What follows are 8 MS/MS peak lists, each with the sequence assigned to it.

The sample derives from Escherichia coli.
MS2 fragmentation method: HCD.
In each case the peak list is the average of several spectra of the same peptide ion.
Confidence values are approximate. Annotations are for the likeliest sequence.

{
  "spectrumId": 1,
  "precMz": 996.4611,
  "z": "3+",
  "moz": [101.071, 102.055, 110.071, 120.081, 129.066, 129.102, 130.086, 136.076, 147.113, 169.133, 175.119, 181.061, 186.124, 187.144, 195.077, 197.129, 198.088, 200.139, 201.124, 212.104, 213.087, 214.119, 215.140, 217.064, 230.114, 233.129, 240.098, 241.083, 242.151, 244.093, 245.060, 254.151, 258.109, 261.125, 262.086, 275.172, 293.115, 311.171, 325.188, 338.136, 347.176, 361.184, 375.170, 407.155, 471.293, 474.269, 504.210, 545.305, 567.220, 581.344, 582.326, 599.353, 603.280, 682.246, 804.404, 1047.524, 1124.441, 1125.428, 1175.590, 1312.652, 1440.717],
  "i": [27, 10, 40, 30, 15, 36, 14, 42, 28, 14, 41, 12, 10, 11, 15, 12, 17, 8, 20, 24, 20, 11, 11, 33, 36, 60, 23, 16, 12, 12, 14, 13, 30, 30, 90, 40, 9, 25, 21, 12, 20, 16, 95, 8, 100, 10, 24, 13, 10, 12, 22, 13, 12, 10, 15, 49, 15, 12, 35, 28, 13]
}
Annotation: 175.119 [y1 +R], 361.184 [y3 +GE], 474.269 [y4 +L], 545.305 [y5 +A], 804.404 [y7 +MQ], 1047.524 [y10 +GSV], 1175.590 [y11 +Q], 1312.652 [y12 +H], 1440.717 [y13 +Q], 258.109 [b2 +QE], 240.098 [b2-H2O], 241.083 [b2-NH3], 338.136 [b3-NH3], 101.071 [a1], 230.114 [a2], 242.151 [internal ALG], 375.170 [internal GSVM], 102.055 [imm. E], 110.071 [imm. H], 136.076 [imm. Y]
Peptide: QEPYEN(deam)VTLDVEEQHQGSVMQALGER
Match confidence: 90%
Formula: C125H195N35O48S; Intensity explained: 38%

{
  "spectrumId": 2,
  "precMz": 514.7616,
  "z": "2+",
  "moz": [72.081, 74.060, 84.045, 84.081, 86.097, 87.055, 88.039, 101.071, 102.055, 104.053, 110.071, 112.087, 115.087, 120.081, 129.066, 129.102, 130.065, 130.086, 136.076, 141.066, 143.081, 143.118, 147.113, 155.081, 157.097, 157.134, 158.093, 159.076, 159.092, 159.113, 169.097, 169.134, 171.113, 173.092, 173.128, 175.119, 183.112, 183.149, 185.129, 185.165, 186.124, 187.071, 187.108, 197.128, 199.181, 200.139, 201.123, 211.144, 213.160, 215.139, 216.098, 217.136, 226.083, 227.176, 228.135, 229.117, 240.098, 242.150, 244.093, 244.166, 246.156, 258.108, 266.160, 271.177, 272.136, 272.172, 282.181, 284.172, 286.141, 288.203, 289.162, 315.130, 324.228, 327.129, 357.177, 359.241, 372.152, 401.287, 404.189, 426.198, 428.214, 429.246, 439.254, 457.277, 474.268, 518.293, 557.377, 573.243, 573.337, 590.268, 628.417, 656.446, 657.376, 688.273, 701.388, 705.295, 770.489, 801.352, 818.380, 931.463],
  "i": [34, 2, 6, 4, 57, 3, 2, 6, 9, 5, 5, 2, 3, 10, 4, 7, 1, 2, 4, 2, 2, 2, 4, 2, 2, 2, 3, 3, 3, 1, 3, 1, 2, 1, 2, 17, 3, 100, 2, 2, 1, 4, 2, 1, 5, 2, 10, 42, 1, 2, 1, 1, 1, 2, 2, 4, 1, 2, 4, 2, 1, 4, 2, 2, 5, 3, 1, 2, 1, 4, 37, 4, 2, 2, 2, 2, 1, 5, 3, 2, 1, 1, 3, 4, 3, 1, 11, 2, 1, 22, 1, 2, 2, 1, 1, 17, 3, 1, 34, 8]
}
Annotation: 175.119 [y1 +R], 289.162 [y2 +N], 404.189 [y3 +D], 590.268 [y4 +W], 705.295 [y5 +D], 818.380 [y6 +I], 931.463 [y7 +I], 211.144 [b2 +PI], 324.228 [b3 +I], 439.254 [b4 +D], 158.093 [y1-NH3], 272.136 [y2-NH3], 573.243 [y4-NH3], 688.273 [y5-NH3], 801.352 [y6-NH3], 183.149 [a2], 199.181 [internal II-CO], 201.123 [internal ID-CO], 227.176 [internal II], 229.117 [internal ID], 86.097 [imm. L/I], 87.055 [imm. N], 88.039 [imm. D], 112.087 [imm. R-NH3], 159.092 [imm. W]
Peptide: PIIDWDNR
Match confidence: 99%
Formula: C46H69N13O14; Intensity explained: 62%

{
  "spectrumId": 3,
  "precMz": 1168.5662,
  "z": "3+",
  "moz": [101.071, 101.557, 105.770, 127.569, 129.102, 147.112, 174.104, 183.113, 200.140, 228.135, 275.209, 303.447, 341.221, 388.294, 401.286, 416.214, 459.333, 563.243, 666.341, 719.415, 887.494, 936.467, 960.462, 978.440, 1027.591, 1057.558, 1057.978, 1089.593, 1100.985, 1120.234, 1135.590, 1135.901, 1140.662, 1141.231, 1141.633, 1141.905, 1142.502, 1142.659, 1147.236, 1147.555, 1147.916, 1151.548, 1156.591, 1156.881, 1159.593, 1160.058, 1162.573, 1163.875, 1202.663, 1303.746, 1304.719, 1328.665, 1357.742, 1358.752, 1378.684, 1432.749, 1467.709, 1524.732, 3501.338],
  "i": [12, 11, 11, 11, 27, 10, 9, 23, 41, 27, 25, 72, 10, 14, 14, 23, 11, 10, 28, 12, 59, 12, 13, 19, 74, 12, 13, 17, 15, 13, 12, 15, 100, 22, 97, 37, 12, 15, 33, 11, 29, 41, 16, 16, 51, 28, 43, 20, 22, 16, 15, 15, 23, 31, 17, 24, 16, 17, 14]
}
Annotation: 147.112 [y1 +K], 275.209 [y2 +K], 388.294 [y3 +L], 459.333 [y4 +A], 1089.593 [y9], 1202.663 [y10 +L], 1303.746 [y11 +T], 1432.749 [y12 +E], 1524.732 [y25²⁺], 228.135 [b2 +QV], 341.221 [b3 +L], 1100.985 [b18²⁺], 1151.548 [b19²⁺ +T], 129.102 [y1-H2O], 666.341 [b6-H2O], 1142.502 [b19-H2O²⁺], 101.071 [a1], 200.140 [a2], 1147.236 [precursor-CH4SO³⁺], 1162.573 [precursor-H2O³⁺], 1147.555 [precursor-CH4SO³⁺ isotope]
Peptide: QVLDN(deam)LTM(ox)EKSDLEM(ox)QYETLQEELMALKK
Match confidence: 90%
Formula: C149H247N35O55S3; Intensity explained: 31%

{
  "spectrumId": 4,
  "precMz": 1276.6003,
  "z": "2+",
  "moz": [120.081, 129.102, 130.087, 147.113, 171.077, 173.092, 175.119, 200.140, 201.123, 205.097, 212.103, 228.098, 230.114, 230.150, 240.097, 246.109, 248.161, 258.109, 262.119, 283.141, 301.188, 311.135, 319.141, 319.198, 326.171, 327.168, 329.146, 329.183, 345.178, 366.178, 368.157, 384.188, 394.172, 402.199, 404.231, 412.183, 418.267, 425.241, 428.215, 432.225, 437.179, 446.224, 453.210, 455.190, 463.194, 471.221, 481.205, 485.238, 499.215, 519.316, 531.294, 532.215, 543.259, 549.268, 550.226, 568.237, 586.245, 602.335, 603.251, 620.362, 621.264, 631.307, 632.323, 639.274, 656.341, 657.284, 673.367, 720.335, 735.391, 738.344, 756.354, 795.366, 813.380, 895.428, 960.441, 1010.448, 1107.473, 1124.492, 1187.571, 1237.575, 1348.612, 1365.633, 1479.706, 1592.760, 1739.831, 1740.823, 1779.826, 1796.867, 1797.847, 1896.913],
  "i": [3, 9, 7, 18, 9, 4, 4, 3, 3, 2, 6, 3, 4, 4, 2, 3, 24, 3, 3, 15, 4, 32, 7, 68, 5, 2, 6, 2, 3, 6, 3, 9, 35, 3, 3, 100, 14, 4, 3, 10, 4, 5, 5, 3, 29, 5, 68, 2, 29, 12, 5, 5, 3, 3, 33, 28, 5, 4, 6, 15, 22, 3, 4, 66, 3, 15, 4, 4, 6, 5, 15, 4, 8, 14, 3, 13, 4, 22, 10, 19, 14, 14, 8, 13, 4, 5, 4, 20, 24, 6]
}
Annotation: 147.113 [y1 +K], 248.161 [y2 +T], 319.198 [y3 +A], 418.267 [y4 +V], 519.316 [y5 +T], 620.362 [y6 +T], 735.391 [y7 +D], 895.428 [y8 +C(cam)], 1010.448 [y9 +D], 1124.492 [y10 +N], 1237.575 [y11 +L], 1365.633 [y12 +Q], 1592.760 [y14 +NI], 1739.831 [y15 +F], 240.097 [b3 +Q(pyro)AG], 311.135 [b4 +A], 412.183 [b5 +T], 499.215 [b6 +S], 586.245 [b7 +S], 657.284 [b8 +A], 756.354 [b9 +V], 813.380 [b10 +G], 960.441 [b11 +F], 1187.571 [b13 +NI], 129.102 [y1-H2O], 130.087 [y1-NH3], 230.150 [y2-H2O], 301.188 [y3-H2O], 1107.473 [y10-NH3], 1348.612 [y12-NH3], 1779.826 [y16-NH3], 394.172 [b5-H2O], 481.205 [b6-H2O], 568.237 [b7-H2O], 639.274 [b8-H2O], 738.344 [b9-H2O], 795.366 [b10-H2O], 212.103 [a3], 283.141 [a4], 384.188 [a5], 471.221 [a6], 173.092 [internal AT], 201.123 [internal TV], 205.097 [internal GF], 228.098 [internal SSA-H2O], 230.114 [internal GAT], 246.109 [internal SSA], 262.119 [internal FN], 319.141 [internal GFN], 345.178 [internal SSAV], 432.225 [internal GFNI], 120.081 [imm. F], 1740.823 [y15 isotope]
Peptide: Q(pyro)AGATSSAVGFNIQLNDC(cam)DTTVATK
Match confidence: 99%
Formula: C106H170N30O41S; Intensity explained: 76%

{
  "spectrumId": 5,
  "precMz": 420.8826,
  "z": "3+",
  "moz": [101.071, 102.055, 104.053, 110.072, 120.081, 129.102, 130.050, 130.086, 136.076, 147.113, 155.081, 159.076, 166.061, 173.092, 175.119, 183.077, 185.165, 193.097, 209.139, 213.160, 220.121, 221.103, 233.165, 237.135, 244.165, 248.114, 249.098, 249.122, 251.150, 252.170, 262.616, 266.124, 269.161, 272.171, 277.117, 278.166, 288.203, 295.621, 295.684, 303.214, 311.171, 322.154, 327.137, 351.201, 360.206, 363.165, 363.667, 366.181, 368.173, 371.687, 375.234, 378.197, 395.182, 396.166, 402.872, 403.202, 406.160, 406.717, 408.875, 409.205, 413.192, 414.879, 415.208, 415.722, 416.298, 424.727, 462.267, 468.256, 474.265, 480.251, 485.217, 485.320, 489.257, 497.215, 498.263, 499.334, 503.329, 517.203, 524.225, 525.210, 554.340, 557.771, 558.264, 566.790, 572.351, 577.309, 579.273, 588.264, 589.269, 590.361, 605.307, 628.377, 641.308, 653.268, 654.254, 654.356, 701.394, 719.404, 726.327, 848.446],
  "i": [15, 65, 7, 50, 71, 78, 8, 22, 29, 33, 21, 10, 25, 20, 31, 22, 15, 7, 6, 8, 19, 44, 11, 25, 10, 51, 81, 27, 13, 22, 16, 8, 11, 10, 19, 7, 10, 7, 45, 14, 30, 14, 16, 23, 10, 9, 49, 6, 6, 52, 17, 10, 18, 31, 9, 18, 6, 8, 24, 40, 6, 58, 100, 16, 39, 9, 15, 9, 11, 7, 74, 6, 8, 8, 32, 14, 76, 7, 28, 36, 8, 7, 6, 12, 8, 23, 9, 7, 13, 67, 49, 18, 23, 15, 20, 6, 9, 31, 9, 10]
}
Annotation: 147.113 [y1 +K], 303.214 [y2 +R], 416.298 [y3 +L], 503.329 [y4 +S], 252.170 [y4²⁺], 590.361 [y5 +S], 295.684 [y5²⁺], 719.404 [y6 +E], 360.206 [y6²⁺], 848.446 [y7 +E], 424.727 [y7²⁺], 498.263 [y8²⁺ +F], 566.790 [y9²⁺ +H], 378.197 [y9³⁺], 266.124 [b2 +QH], 413.192 [b3 +F], 557.771 [b9²⁺], 129.102 [y1-H2O], 130.086 [y1-NH3], 485.320 [y4-H2O], 572.351 [y5-H2O], 701.394 [y6-H2O], 351.201 [y6-H2O²⁺], 415.722 [y7-H2O²⁺], 489.257 [y8-H2O²⁺], 248.114 [b2-H2O], 249.098 [b2-NH3], 395.182 [b3-H2O], 396.166 [b3-NH3], 524.225 [b4-H2O], 525.210 [b4-NH3], 262.616 [b4-H2O²⁺], 653.268 [b5-H2O], 654.254 [b5-NH3], 327.137 [b5-H2O²⁺], 101.071 [a1], 414.879 [precursor-H2O³⁺], 415.208 [precursor-NH3³⁺], 249.122 [internal FE-CO], 277.117 [internal FE], 406.160 [internal FEE], 102.055 [imm. E], 110.072 [imm. H], 120.081 [imm. F], 558.264 [b9²⁺ isotope]
Peptide: QHFEESSLRK
Match confidence: 99%
Formula: C54H85N17O18; Intensity explained: 58%

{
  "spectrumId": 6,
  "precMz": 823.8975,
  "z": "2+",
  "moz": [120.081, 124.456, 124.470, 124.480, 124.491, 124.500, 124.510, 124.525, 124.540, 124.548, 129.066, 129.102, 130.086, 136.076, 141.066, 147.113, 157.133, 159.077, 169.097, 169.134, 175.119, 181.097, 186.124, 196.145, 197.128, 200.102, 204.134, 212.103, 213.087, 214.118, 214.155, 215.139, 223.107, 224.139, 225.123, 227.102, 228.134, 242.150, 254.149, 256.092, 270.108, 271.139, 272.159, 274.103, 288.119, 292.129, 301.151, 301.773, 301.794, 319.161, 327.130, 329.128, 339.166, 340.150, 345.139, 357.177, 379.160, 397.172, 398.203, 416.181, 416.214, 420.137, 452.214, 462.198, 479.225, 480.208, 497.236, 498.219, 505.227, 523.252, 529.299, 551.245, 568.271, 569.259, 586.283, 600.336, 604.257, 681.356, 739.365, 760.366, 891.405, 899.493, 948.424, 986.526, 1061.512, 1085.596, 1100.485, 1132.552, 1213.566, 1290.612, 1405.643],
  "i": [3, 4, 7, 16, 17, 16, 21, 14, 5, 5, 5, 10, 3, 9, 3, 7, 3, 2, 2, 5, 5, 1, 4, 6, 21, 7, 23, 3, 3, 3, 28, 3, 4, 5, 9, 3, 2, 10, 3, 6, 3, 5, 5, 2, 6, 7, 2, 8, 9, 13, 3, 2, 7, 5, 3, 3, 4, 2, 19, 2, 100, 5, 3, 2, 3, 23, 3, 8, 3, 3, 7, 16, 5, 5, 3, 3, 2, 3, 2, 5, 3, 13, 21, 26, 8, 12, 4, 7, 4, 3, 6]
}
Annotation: 147.113 [y1 +K], 204.134 [y2 +G], 319.161 [y3 +N(deam)], 416.214 [y4 +P], 529.299 [y5 +L], 600.336 [y6 +A], 760.366 [y7 +C(cam)], 891.405 [y8 +M], 948.424 [y9 +G], 1061.512 [y10 +I], 1132.552 [y11 +A], 1290.612 [y13 +GT], 1405.643 [y14 +D], 242.150 [b2 +QL], 357.177 [b3 +D], 586.283 [b6 +GTA], 129.102 [y1-H2O], 130.086 [y1-NH3], 186.124 [y2-H2O], 301.151 [y3-H2O], 398.203 [y4-H2O], 224.139 [b2-H2O], 225.123 [b2-NH3], 339.166 [b3-H2O], 340.150 [b3-NH3], 397.172 [b4-NH3], 497.236 [b5-H2O], 498.219 [b5-NH3], 568.271 [b6-H2O], 569.259 [b6-NH3], 681.356 [b7-H2O], 739.365 [b8-NH3], 1100.485 [b11-H2O], 1213.566 [b12-H2O], 214.155 [a2], 141.066 [internal GT-H2O], 159.077 [internal GT], 213.087 [internal PN(deam)], 256.092 [internal DGT-H2O], 270.108 [internal PN(deam)G], 274.103 [internal DGT], 345.139 [internal DGTA], 420.137 [internal GMC(cam)A]
Peptide: QLDGTAIGMC(cam)ALPN(deam)GK
Match confidence: 99%
Formula: C68H115N19O24S2; Intensity explained: 52%

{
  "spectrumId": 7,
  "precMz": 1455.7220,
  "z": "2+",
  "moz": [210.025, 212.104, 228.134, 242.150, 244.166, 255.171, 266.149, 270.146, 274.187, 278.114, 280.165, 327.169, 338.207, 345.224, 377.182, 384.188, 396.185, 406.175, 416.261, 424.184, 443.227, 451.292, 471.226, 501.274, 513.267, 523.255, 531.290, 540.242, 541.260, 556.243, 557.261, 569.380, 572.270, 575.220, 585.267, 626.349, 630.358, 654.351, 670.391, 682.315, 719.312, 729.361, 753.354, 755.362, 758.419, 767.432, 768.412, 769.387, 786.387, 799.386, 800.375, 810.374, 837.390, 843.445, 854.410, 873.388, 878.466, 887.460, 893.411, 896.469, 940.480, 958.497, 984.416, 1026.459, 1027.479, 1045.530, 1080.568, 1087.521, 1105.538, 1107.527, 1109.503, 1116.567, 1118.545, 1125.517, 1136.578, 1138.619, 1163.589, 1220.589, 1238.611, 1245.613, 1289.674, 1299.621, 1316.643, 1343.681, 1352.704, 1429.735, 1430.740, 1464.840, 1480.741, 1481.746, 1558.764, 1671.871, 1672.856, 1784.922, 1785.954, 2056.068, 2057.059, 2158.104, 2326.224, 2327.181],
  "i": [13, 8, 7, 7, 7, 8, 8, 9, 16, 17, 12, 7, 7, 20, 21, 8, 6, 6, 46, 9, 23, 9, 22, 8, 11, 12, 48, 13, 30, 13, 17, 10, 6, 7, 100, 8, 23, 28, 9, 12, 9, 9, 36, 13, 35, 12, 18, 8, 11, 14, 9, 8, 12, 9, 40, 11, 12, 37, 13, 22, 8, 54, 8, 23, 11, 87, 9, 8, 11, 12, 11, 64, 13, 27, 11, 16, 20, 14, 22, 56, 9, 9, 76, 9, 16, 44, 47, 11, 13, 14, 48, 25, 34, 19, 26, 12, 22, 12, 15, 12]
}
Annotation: 274.187 [y2 +VR], 345.224 [y3 +A], 416.261 [y4 +A], 531.290 [y5 +D], 630.358 [y6 +V], 758.419 [y7 +Q], 887.460 [y8 +E], 958.497 [y9 +A], 1045.530 [y10 +S], 1116.567 [y11 +A], 1245.613 [y12 +E], 1316.643 [y13 +A], 1429.735 [y14 +I], 1558.764 [y15 +E], 1671.871 [y16 +L], 1784.922 [y17 +L], 2056.068 [y20 +GDV], 471.226 [b4], 940.480 [y9-H2O], 1299.621 [y13-NH3], 837.390 [b8-H2O], 280.165 [a3], 443.227 [a4], 228.134 [internal QV], 242.150 [internal AAV], 270.146 [internal PAT], 327.169 [internal PATG], 541.260 [internal PATGDV], 572.270 [internal PVYN(deam)P], 1430.740 [y14 isotope], 1672.856 [y16 isotope], 1785.954 [y17 isotope], 2057.059 [y20 isotope]
Peptide: Q(pyro)PVYN(deam)PATGDVLLEIAEASAEQVDAAVR
Match confidence: 99%
Formula: C127H200N32O46; Intensity explained: 51%

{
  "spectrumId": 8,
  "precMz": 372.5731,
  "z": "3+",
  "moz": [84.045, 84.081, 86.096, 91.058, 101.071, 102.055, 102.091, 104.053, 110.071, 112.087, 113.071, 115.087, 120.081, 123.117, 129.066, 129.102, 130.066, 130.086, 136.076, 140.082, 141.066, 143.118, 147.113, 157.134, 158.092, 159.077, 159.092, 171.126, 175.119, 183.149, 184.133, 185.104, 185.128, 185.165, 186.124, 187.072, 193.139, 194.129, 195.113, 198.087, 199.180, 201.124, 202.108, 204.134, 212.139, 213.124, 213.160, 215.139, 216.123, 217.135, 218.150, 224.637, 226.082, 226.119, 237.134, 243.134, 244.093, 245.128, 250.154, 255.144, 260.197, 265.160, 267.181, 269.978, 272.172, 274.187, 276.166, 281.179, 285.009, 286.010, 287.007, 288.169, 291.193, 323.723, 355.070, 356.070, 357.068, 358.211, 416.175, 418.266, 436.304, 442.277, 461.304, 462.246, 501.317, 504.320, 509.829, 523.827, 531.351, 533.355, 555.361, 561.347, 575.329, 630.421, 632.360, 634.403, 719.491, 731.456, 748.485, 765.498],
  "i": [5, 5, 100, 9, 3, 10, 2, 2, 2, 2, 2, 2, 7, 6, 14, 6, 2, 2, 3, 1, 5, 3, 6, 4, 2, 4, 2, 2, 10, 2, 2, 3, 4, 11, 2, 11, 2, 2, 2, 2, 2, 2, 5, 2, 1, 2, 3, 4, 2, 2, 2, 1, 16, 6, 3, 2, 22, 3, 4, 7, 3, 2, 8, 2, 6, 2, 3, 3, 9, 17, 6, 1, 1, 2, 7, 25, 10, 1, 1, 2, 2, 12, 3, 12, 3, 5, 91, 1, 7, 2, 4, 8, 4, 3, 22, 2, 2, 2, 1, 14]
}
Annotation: 175.119 [y1 +R], 272.172 [y2 +P], 442.277 [y4 +GL], 555.361 [y5 +L], 765.498 [y7 +PI], 461.304 [y8²⁺ +R], 509.829 [y9²⁺ +P], 195.113 [b2 +PP], 224.637 [b4²⁺ +RP], 561.347 [b5 +I], 281.179 [b5²⁺], 731.456 [b7 +LG], 158.092 [y1-NH3], 255.144 [y2-NH3], 501.317 [y9-NH3²⁺], 216.123 [b4-NH3²⁺], 533.355 [a5], 634.403 [internal PRPILG], 86.096 [imm. L/I], 112.087 [imm. R-NH3]
Peptide: PPRPILGLPR
Match confidence: 99%
Formula: C52H90N16O11; Intensity explained: 41%